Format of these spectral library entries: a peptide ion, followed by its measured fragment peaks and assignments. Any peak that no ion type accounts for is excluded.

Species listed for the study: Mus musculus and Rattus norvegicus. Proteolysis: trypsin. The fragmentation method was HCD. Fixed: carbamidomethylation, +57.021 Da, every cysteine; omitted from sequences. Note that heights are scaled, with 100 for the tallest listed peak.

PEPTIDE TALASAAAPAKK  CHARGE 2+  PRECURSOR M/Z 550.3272
129.102 = 33.62 y1-H2O
130.086 = 10.85 y1-NH3
145.097 = 53.52 a2
147.113 = 14.28 y1
157.134 = 16.20 internal AL-CO
173.092 = 90.09 b2
185.128 = 15.01 internal AL
275.207 = 6.66 y2
286.175 = 55.52 b3
297.192 = 38.04 internal PAK
357.214 = 9.46 b4
407.741 = 7.98 y9++
426.233 = 7.48 b5-H2O
443.296 = 55.66 y4
464.285 = 16.92 y10++
514.334 = 22.63 y5
585.371 = 26.39 y6
656.407 = 26.81 y7
743.438 = 100.00 y8
814.475 = 84.33 y9
927.557 = 31.54 y10
Confidence: very high